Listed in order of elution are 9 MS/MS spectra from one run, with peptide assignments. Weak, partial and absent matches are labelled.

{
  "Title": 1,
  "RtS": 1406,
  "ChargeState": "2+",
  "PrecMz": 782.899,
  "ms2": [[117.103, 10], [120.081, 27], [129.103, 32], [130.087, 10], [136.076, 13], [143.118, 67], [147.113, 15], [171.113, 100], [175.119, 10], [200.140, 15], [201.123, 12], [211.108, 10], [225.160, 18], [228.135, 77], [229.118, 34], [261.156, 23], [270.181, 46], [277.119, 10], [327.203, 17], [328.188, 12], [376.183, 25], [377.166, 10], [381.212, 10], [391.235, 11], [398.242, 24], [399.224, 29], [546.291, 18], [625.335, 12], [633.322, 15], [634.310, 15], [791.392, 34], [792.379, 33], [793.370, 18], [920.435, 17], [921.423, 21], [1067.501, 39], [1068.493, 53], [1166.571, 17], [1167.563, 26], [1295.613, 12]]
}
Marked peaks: [(147.11, "y(1)"), (261.16, "y(2)"), (376.18, "y(3)"), (546.29, "y(5)"), (633.32, "y(6)"), (791.39, "y(8)"), (920.44, "y(9)"), (1067.50, "y(10)"), (1166.57, "y(11)"), (1295.61, "y(12)"), (171.11, "b(2)"), (270.18, "b(3)"), (399.22, "b(4)"), (129.10, "y(1)-H2O"), (130.09, "y(1)-NH3"), (381.21, "b(4)-H2O"), (143.12, "a(2)"), (201.12, "VQ[Deamidated]-CO internal"), (229.12, "VQ[Deamidated] internal"), (277.12, "FE internal"), (328.19, "VVQ[Deamidated] internal"), (120.08, "imm. F")]
Plausible peptides: {"AVVQ[Deamidated]VFEGTSGIDNK": 0.98}
Chemical formula: C68H109N17O25 | Monoisotopic mass: 1563.7781 Da | Matched intensity: 60% | Bonds covered: 11 of 14 | Neutral mass: 1563.783 Da | Residues the ladder does not order: A1-V2, G8-T9, G11-I12

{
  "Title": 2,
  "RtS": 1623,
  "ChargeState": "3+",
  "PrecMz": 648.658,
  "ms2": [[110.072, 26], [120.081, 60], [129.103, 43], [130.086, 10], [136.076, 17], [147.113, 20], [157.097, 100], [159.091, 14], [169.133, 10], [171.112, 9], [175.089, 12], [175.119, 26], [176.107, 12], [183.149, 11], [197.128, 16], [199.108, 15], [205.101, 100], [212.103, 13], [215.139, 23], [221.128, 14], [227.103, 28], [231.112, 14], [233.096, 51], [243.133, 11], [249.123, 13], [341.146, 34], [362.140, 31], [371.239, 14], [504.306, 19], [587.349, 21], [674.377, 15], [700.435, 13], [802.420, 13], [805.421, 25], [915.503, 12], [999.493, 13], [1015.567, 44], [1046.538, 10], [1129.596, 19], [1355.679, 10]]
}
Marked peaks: no assignments
Plausible peptides: no reliable match
Neutral mass: 1942.952 Da

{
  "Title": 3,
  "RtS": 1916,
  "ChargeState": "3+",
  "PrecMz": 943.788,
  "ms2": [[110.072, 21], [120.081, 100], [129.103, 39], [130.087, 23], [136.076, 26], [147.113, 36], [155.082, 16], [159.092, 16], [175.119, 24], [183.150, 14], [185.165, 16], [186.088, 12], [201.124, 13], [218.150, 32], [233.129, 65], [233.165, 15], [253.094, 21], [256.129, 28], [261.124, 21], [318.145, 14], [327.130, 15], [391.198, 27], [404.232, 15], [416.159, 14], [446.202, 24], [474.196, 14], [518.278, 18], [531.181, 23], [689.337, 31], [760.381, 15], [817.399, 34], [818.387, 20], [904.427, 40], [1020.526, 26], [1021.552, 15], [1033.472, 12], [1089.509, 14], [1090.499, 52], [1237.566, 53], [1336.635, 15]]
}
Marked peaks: [(147.11, "y(1)"), (218.15, "y(2)"), (404.23, "y(3)"), (518.28, "y(4)"), (689.34, "y(6)"), (760.38, "y(7)"), (817.40, "y(8)"), (904.43, "y(9)"), (1033.47, "y(10)"), (1090.50, "y(11)"), (1237.57, "y(12)"), (1336.64, "y(13)"), (256.13, "b(3)"), (1020.53, "b(9)"), (129.10, "y(1)-H2O"), (130.09, "y(1)-NH3"), (201.12, "y(2)-NH3"), (155.08, "GP internal"), (186.09, "GQ internal"), (233.13, "PY-CO internal"), (261.12, "PY internal"), (318.15, "GPY internal"), (327.13, "PDN internal"), (446.20, "PYGQ internal"), (120.08, "imm. F"), (136.08, "imm. Y"), (159.09, "imm. W")]
Plausible peptides: {"TGPYGQIFRPDNFVFGQ[Deamidated]SGAGNNWAK": 0.98}
Chemical formula: C129H181N35O38 | Monoisotopic mass: 2828.3307 Da | Matched intensity: 77% | Bonds covered: 14 of 25 | Neutral mass: 2828.342 Da | Residues the ladder does not order: T1-P3, Y4-R9, P10-F13, G21-N22

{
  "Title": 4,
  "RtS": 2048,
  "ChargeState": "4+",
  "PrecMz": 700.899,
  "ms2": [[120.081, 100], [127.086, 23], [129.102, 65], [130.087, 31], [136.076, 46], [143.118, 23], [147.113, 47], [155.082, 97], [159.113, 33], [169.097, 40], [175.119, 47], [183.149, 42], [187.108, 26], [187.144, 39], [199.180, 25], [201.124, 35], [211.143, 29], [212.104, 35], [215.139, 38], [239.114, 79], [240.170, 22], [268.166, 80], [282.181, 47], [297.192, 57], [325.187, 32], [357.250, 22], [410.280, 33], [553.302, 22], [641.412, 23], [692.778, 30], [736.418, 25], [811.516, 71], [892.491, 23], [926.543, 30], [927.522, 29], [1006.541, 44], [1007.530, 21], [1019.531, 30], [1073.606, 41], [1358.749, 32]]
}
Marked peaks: [(147.11, "y(1)"), (357.25, "y(3)"), (641.41, "y(5)"), (811.52, "y(7)"), (926.54, "y(8)"), (1073.61, "y(9)"), (1358.75, "y(12)"), (736.42, "y(13)++"), (239.11, "b(2)"), (892.49, "b(8)"), (129.10, "y(1)-H2O"), (130.09, "y(1)-NH3"), (212.10, "GPG internal"), (268.17, "LGP internal"), (325.19, "LGPG internal"), (553.30, "PGILGN[Deamidated] internal"), (120.08, "imm. F")]
Plausible peptides: {"THKPLSVELGPGILGN[Deamidated]IFDGIQRPLK": 0.85}
Chemical formula: C128H210N34O36 | Monoisotopic mass: 2799.5647 Da | Matched intensity: 47% | Bonds covered: 10 of 25 | Neutral mass: 2799.567 Da | Residues the ladder does not order: T1-H2, K3-E8, L9-I13, G15-I17, G20-I21, Q22-R23, P24-L25

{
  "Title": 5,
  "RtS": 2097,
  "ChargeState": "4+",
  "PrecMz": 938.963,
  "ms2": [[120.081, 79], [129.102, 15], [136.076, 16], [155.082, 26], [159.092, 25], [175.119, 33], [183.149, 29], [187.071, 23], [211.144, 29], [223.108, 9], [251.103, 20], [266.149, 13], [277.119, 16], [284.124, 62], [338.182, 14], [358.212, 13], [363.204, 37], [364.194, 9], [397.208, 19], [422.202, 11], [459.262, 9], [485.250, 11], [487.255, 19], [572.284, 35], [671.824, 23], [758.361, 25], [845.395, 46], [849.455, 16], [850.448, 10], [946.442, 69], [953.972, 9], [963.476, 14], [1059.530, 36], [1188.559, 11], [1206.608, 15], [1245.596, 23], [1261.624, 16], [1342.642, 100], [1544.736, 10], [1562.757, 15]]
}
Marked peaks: [(175.12, "y(1)"), (338.18, "y(2)"), (485.25, "y(3)"), (572.28, "y(4)"), (758.36, "y(5)"), (845.40, "y(6)"), (946.44, "y(7)"), (1059.53, "y(8)"), (1188.56, "y(9)"), (1245.60, "y(10)"), (1342.64, "y(11)"), (671.82, "y(11)++"), (187.07, "b(2)"), (1562.76, "b(14)"), (1544.74, "b(14)-H2O"), (953.97, "b(18)-H2O++"), (155.08, "PG internal"), (183.15, "PL-CO internal"), (211.14, "PL internal"), (266.15, "PPA internal"), (277.12, "FE internal"), (284.12, "EPG internal"), (358.21, "PLF internal"), (363.20, "PPPA internal"), (397.21, "PGEL internal"), (487.26, "PLFE internal"), (120.08, "imm. F"), (136.08, "imm. Y"), (159.09, "imm. W")]
Plausible peptides: {"Q[Deamidated]GLGTVAQDRDYKEPPPAPLFEPGELTSWSFYR": 0.85}
Chemical formula: C172H250N42O53 | Monoisotopic mass: 3751.8158 Da | Matched intensity: 86% | Bonds covered: 13 of 32 | Protein match: Plasma membrane major intrinsic protein (PIP1, Q1PCE6) | Neutral mass: 3751.823 Da | Residues the ladder does not order: Q1-G2, L3-E14, P15-E22

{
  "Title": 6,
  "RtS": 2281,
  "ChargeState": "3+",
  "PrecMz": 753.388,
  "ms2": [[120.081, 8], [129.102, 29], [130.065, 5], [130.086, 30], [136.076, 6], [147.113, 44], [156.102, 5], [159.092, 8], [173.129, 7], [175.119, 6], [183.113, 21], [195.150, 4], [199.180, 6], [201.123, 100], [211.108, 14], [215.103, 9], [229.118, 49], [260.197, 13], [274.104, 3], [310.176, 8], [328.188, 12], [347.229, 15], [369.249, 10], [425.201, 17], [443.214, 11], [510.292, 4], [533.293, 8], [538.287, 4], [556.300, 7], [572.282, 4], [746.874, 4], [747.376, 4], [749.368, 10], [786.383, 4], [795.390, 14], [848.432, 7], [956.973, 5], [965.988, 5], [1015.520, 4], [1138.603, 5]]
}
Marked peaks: [(147.11, "y(1)"), (260.20, "y(2)"), (347.23, "y(3)"), (533.29, "y(5)"), (749.37, "y(7)"), (848.43, "y(8)"), (795.39, "y(15)++"), (965.99, "y(18)++"), (1015.52, "y(19)++"), (229.12, "b(2)"), (328.19, "b(3)"), (443.21, "b(4)"), (556.30, "b(5)"), (129.10, "y(1)-H2O"), (130.09, "y(1)-NH3"), (786.38, "y(15)-H2O++"), (211.11, "b(2)-H2O"), (310.18, "b(3)-H2O"), (425.20, "b(4)-H2O"), (538.29, "b(5)-H2O"), (201.12, "a(2)"), (215.10, "VD internal"), (274.10, "SEG internal")]
Plausible peptides: {"EVVDIIPPGPELLVSEGESIK with a calcium ion in place of two protons (+37.947 Da) (unlocalised)": 0.90}
Protein match: Cytochrome f (petA, A0A0G2QXK5) | Neutral mass: 2257.142 Da

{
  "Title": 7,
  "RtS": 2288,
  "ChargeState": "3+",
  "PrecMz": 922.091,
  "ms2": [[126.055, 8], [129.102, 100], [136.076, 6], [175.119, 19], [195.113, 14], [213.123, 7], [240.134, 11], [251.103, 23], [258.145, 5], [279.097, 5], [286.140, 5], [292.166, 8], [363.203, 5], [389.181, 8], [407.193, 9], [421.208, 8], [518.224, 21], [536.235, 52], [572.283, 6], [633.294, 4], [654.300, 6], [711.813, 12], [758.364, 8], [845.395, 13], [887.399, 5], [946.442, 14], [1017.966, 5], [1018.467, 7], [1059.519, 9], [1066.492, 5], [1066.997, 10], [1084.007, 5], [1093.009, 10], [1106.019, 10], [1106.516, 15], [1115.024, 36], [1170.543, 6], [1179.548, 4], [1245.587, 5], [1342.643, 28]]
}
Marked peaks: [(175.12, "y(1)"), (572.28, "y(4)"), (758.36, "y(5)"), (845.40, "y(6)"), (946.44, "y(7)"), (1059.52, "y(8)"), (1245.59, "y(10)"), (1342.64, "y(11)"), (1017.97, "y(17)++"), (1066.49, "y(18)++"), (1115.02, "y(19)++"), (1179.55, "y(20)++"), (279.10, "b(2)"), (407.19, "b(3)"), (536.24, "b(4)"), (633.29, "b(5)"), (711.81, "b(12)++"), (1170.54, "y(9)-H2O"), (1106.02, "y(19)-H2O++"), (1106.52, "y(19)-NH3++"), (389.18, "b(3)-H2O"), (518.22, "b(4)-H2O"), (251.10, "a(2)"), (195.11, "PP internal"), (240.13, "KE-H2O internal"), (258.15, "KE internal"), (292.17, "YK internal"), (363.20, "PPPA internal"), (421.21, "YKE internal"), (136.08, "imm. Y"), (1018.47, "y(17)++ isotope"), (1067.00, "y(18)++ isotope")]
Plausible peptides: {"DYKEPPPAPLFEPGELTSWSFYR with a calcium ion in place of two protons (+37.947 Da); the site is not settled": 0.90}
Protein match: Plasma membrane major intrinsic protein (PIP1, Q1PCE6) | Neutral mass: 2763.251 Da

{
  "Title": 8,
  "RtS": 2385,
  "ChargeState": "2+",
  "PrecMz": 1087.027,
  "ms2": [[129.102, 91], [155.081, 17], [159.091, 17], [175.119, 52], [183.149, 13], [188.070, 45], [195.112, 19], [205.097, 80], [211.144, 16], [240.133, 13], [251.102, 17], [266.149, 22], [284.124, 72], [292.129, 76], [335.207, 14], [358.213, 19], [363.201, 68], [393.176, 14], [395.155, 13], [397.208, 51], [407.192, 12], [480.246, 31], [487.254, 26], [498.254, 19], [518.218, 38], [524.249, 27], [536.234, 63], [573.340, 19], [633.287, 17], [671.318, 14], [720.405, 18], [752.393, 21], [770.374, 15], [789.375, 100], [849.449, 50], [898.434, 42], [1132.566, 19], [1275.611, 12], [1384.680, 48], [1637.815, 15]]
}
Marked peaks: [(205.10, "y(1)"), (292.13, "y(2)"), (393.18, "y(3)"), (789.38, "y(7)"), (1275.61, "y(11)"), (1637.82, "y(15)"), (407.19, "b(3)"), (536.23, "b(4)"), (633.29, "b(5)"), (898.43, "b(8)"), (1384.68, "b(12)"), (518.22, "b(4)-H2O"), (251.10, "a(2)"), (155.08, "PG internal"), (183.15, "PL-CO internal"), (195.11, "PP internal"), (211.14, "PL internal"), (266.15, "PPA internal"), (284.12, "EPG internal"), (358.21, "PLF internal"), (363.20, "PPPA internal"), (397.21, "PGEL internal"), (487.25, "PLFE internal"), (498.25, "PGELT internal"), (573.34, "PPPAPL internal"), (159.09, "imm. W")]
Plausible peptides: {"DYKEPPPAPLFEPGELTSW": 0.99}
Chemical formula: C103H145N21O31 | Monoisotopic mass: 2172.0415 Da | Matched intensity: 68% | Bonds covered: 8 of 18 | Protein match: Plasma membrane major intrinsic protein (PIP1, Q1PCE6) | Neutral mass: 2172.039 Da | Residues the ladder does not order: D1-K3, P6-A8, P9-E12, P13-L16

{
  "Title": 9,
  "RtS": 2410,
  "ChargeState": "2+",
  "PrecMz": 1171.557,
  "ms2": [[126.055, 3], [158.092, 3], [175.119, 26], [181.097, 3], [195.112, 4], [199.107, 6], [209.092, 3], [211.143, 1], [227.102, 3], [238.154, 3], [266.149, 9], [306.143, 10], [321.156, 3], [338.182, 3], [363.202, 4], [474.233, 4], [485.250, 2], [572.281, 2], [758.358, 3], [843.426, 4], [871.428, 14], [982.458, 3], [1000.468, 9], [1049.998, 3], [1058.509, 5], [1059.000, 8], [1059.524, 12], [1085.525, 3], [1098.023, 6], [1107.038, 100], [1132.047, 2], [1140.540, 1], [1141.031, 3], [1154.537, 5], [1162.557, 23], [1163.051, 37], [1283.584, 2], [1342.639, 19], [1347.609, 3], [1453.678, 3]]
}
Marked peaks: no assignments
Plausible peptides: unknown
Neutral mass: 2341.099 Da

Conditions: Protease for the digest: trypsin. The instrument used was Q Exactive.